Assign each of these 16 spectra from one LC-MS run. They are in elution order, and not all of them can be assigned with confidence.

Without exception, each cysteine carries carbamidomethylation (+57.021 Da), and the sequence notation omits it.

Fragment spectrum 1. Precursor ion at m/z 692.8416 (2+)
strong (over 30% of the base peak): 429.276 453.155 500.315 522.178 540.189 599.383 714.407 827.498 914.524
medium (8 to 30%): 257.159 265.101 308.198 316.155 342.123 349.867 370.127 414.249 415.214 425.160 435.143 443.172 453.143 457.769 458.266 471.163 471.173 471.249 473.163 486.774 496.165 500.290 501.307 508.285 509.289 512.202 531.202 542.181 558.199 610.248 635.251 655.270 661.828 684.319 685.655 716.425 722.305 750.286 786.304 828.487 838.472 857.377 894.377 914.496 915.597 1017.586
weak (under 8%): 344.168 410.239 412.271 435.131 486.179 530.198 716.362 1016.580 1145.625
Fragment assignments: y4 (429.28), y5 (500.32), y6 (599.38), y7 (714.41), y8 (827.50), y8^2+ (414.25), y9 (914.52), y9^2+ (457.77), y10^2+ (508.29), b3 (370.13), b4 (471.17), b5 (558.20), b7 (786.30), b4-H2O (453.16), b5-H2O (540.19), a3 (342.12), a4 (443.17), parent-NH3^2+ (684.32), internal-AGK (257.16), internal-SIDV (415.21)
Proposed peptides: {"EEE[Dehydrated]TSIDVAGKPK": 0.30, "E[Dehydrated]EETSIDVAGKPK": 0.30, "EE[Dehydrated]ETSIDVAGKPK": 0.30}

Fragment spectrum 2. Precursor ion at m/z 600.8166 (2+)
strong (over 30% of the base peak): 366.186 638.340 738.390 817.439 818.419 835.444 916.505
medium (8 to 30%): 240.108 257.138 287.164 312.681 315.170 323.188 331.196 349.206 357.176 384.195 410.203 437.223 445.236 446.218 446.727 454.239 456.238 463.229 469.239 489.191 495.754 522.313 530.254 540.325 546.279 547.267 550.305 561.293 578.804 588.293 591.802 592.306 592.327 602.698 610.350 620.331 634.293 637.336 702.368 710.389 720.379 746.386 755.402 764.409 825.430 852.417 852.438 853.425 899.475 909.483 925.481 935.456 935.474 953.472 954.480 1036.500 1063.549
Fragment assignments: none made
Proposed peptides: unassigned

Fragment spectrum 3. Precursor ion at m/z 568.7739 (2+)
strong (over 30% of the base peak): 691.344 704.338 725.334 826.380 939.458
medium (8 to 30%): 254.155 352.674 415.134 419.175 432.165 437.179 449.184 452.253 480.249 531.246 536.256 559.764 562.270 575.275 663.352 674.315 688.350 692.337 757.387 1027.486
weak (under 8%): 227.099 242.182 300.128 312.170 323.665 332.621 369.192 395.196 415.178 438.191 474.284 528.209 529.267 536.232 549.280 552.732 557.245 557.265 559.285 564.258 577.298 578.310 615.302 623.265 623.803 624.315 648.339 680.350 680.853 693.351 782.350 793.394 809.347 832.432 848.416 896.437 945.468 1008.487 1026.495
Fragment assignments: y3 (449.18), y4 (562.27), y5 (725.33), y6 (826.38), y7 (939.46), y8 (1008.49), b5 (575.28), b6 (688.35), y3-NH3 (432.17), y6-NH3 (809.35), b4-NH3 (395.20), b5-H2O (557.27), parent-H2O^2+ (559.76), internal-YLC (437.18)
Proposed peptides: {"QS[Dehydrated]ITYLCNR": 0.85}
Mods: dehydration on S2 | Calculated mass: 1135.5444 Da | Intensity explained: 40% | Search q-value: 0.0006

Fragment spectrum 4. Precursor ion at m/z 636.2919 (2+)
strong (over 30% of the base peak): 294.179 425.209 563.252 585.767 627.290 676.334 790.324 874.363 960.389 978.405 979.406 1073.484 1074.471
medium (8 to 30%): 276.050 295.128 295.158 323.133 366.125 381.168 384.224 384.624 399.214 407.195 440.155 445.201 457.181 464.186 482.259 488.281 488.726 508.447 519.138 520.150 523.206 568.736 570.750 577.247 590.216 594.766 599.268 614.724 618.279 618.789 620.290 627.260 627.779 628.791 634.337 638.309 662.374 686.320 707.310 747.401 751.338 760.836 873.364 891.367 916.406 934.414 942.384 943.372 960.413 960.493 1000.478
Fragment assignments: y3 (425.21), y5 (627.26), y6 (790.32), y7 (873.36), y8 (960.41), y9 (1073.48), y10^2+ (585.77), b4 (399.21), b5 (482.26), b9 (934.41), y3-H2O (407.20), y4-NH3 (523.21), y8-H2O (942.38), y8-NH3 (943.37), y10-NH3^2+ (577.25), b3-H2O (294.18), b9-H2O (916.41), parent-H2O^2+ (627.29), parent-NH3^2+ (627.78), internal-YSD (366.13)
Proposed peptides: {"TPIST[Dehydrated]YSDSYR": 0.70, "TPIS[Dehydrated]TYSDSYR": 0.20}

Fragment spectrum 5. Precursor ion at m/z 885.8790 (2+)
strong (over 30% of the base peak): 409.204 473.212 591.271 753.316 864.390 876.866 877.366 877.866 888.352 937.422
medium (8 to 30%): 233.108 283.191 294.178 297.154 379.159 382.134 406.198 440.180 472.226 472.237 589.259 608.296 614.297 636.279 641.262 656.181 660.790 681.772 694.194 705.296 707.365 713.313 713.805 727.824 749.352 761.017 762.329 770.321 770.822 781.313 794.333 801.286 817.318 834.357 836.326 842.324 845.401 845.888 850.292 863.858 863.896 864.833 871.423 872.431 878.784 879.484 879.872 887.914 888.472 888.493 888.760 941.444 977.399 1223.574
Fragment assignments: y2 (294.18), y3 (409.20), y5 (608.30), y6 (707.37), y8 (937.42), y12^2+ (713.81), y13^2+ (770.82), b4 (473.21), y5-NH3 (591.27), y11-NH3^2+ (641.26), y12-NH3^2+ (705.30), b7-NH3 (817.32), parent-H2O^2+ (876.87), parent-NH3^2+ (877.37), parent-NH3^2+ M+1 (877.87)
Proposed peptides: {"MVNQN[Ammonia-loss]TYDDVAQDFK": 0.40, "MVN[Ammonia-loss]QNTYDDVAQDFK": 0.10, "MVNQ[Ammonia-loss]NTYDDVAQDFK": 0.05}

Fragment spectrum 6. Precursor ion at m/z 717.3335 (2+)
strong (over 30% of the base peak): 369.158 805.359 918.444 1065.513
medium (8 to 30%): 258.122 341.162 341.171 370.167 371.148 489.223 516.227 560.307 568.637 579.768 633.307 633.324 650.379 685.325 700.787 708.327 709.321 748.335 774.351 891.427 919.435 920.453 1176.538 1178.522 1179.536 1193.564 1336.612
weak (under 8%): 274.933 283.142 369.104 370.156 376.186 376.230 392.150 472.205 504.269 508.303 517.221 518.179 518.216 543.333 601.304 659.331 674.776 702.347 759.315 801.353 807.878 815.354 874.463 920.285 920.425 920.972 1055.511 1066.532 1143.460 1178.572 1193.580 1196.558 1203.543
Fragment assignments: y4 (504.27), y5 (633.32), y6 (748.34), b2 (258.12), b7 (685.33), y7-H2O (801.35), y11-NH3^2+ (579.77), parent-NH3^2+ (708.33)
Proposed peptides: {"WAADLGADEESIR at M+1": 0.65}

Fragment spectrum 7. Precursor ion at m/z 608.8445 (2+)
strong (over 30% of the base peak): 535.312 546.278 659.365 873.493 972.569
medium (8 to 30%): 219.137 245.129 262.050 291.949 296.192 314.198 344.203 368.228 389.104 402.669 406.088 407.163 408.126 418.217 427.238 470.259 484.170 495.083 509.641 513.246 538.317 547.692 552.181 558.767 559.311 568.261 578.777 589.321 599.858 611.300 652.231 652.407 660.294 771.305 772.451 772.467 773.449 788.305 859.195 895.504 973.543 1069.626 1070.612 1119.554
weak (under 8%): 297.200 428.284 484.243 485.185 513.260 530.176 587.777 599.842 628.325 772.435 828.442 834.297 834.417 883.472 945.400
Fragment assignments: y5 (546.28), y6 (659.37), y7 (772.45), y8 (873.49), y9 (972.57), y10 (1069.63), y10^2+ (535.31), b2 (245.13), b3 (344.20), b4-H2O (427.24), parent-H2O^2+ (599.84), internal-ILQN[Deamidated] (470.26)
Proposed peptides: {"FPVTILQN[Deamidated]GVK": 0.90, "FPVTILQ[Deamidated]NGVK": 0.10}
Mods: deamidation on N8 | Calculated mass: 1215.6863 Da | Intensity explained: 44%

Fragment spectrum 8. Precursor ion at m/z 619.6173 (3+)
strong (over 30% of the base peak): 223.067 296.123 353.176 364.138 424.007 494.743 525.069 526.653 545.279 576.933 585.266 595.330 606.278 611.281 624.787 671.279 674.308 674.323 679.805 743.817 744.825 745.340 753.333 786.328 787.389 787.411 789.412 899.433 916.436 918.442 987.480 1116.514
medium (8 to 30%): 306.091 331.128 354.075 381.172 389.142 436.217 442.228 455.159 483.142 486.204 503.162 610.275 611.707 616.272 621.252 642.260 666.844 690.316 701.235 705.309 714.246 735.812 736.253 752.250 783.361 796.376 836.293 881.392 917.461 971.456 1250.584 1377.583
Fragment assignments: y4 (545.28), y5 (674.32), y6 (787.41), y7 (916.44), y8 (987.48), y9 (1116.51), y11^2+ (679.81), y12^2+ (743.82), b5 (610.28), y7-NH3 (899.43), y11-NH3^2+ (671.28), b3-H2O (353.18)
Proposed peptides: {"EQIQE[Dehydrated]MEAELENFHK": 0.75, "EQIQEME[Dehydrated]AELENFHK": 0.05}

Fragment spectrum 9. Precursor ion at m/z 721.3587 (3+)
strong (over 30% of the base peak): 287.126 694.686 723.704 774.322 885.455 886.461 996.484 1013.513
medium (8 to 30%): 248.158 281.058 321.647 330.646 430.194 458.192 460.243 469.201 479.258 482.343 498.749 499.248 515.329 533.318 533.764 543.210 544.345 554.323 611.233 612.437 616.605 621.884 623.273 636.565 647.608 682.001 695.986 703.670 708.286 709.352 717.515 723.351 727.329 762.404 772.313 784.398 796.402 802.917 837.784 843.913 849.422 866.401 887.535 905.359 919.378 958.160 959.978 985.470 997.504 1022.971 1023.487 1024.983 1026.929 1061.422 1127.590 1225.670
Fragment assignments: none made
Proposed peptides: no peptide assigned

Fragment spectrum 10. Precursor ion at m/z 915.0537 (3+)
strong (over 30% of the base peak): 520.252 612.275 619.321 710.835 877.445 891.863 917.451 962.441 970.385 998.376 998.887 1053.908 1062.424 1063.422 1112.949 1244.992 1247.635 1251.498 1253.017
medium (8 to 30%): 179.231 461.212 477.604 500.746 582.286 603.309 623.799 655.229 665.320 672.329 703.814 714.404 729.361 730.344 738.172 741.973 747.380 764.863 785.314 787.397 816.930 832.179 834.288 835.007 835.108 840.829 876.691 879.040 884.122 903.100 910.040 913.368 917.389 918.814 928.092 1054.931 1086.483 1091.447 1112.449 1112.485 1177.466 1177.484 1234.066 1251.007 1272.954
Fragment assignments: y11^2+ (623.80), y12^2+ (703.81), y16^2+ (970.39), y17^2+ (998.89), y19^2+ (1112.45), y21^2+ (1251.50), b4 (520.25), b5 (619.32), b6 (747.38), y18-H2O^2+ (1053.91), b6-H2O (729.36), b6-NH3 (730.34), y19^2+ M+1 (1112.95)
Proposed peptides: {"LQFMVQGCEN[Ammonia-loss]M[Oxidation]CPSMNLFSHGTR": 0.40}

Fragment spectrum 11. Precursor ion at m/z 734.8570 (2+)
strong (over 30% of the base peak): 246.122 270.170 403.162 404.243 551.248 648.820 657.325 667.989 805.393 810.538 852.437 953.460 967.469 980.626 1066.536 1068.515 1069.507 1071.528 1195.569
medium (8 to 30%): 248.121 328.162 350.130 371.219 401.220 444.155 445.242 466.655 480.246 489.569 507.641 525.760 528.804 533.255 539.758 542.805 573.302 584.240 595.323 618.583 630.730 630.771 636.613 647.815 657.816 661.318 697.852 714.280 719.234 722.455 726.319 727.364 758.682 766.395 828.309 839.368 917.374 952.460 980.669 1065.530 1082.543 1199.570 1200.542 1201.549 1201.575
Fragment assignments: y4 (404.24), y8 (852.44), y9 (967.47), y10 (1068.52), y11 (1199.57), b4 (401.22), y10-H2O^2+ (525.76), y12-H2O^2+ (647.82), y13-NH3^2+ (697.85)
Proposed peptides: {"GVLMTDSDFVSAVK": 0.80}

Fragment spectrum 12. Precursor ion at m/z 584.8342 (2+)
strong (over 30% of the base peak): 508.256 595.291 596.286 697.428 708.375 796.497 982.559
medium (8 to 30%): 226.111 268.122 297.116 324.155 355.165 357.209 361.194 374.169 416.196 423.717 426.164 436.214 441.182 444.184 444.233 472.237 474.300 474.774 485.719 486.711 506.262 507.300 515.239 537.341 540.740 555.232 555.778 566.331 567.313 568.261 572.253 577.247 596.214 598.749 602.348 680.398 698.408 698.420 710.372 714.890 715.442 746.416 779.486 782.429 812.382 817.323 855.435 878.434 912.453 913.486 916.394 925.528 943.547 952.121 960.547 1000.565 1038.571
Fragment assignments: none made
Proposed peptides: none found

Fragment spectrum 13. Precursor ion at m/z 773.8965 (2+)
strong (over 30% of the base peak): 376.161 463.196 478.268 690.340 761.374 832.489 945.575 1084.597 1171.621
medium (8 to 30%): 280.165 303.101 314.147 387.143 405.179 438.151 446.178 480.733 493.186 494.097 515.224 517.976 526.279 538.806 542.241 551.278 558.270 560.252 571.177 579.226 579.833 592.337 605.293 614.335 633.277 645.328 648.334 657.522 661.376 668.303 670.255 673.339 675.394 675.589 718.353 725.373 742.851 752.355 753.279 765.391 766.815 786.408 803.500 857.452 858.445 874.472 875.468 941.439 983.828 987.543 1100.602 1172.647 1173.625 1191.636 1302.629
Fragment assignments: y4 (478.27), y6 (690.34), y7 (761.37), y8 (874.47), y9 (987.54), y10 (1084.60), y11 (1171.62), y13^2+ (725.37), b3 (376.16), b4 (463.20), b5 (560.25), b6 (673.34), b7 (786.41), b8 (857.45), b5-H2O (542.24), parent-NH3^2+ (765.39), y8 M+1 (875.47)
Proposed peptides: {"PFMSPLLAPDSMLK": 0.99}
Mods: none | Calculated mass: 1545.7935 Da | Intensity explained: 44% | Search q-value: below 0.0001 | Peptide ends: one end was not made by the enzyme

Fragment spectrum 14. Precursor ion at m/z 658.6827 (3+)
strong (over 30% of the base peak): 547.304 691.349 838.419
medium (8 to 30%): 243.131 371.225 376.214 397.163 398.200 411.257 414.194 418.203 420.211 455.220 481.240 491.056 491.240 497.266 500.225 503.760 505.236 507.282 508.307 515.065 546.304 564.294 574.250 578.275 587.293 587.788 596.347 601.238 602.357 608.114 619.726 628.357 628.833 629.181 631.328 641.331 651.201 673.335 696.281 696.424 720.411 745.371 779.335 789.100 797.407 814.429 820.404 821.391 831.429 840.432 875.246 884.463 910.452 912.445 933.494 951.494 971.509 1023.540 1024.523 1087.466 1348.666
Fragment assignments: none made
Proposed peptides: no confident match

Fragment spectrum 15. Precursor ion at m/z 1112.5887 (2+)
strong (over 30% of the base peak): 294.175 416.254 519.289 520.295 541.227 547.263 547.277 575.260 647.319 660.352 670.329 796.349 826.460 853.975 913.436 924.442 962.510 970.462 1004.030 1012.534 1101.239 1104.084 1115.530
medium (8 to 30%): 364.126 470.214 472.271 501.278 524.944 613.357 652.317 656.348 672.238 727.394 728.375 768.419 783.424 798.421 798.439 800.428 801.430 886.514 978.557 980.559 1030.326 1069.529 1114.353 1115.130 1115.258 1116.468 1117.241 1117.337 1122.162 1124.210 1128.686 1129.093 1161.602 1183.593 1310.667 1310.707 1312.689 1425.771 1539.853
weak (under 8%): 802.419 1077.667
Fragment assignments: y2 (294.18), y4 (519.29), y5 (656.35), y6 (727.39), y7 (798.42), y8 (913.44), y9 (970.46), y10 (1069.53), y12 (1310.67), y16^2+ (853.98), y19^2+ (1012.53), b6 (575.26), b8 (801.43), y4-H2O (501.28), y12-NH3^2+ (647.32), y19-NH3^2+ (1004.03), b7-H2O (670.33), b8-H2O (783.42), parent-NH3^2+ (1104.08)
Proposed peptides: {"LSTSEGLILQLVGDAAHPQFK": 0.99}
Mods: none | Calculated mass: 2223.1899 Da | Intensity explained: 39% | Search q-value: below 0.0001 | Peptide ends: one end was not made by the enzyme

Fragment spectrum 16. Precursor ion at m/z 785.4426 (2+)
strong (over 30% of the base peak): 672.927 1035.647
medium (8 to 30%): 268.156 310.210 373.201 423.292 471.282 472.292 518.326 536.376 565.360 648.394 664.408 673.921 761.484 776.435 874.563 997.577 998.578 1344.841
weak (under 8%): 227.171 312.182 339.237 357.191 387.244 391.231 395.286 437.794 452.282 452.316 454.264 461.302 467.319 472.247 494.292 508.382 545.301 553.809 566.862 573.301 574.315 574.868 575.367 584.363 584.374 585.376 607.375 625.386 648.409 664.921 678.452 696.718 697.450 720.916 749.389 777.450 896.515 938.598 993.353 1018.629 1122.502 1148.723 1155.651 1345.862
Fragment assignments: y3 (373.20), y11 (1155.65), b5 (472.25), b6 (573.30), b9 (896.52), b10 (997.58), a6 (545.30), parent-H2O^2+ (776.44)
Proposed peptides: {"PGLFGTPLLTSLPEK": 0.55}

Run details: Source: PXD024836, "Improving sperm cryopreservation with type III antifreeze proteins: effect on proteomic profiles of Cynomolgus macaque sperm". Conditions of this sample: organism: Macaca fascicularis; material: sperm. The peptides result from digestion with trypsin. Source instrument: timsTOF Pro.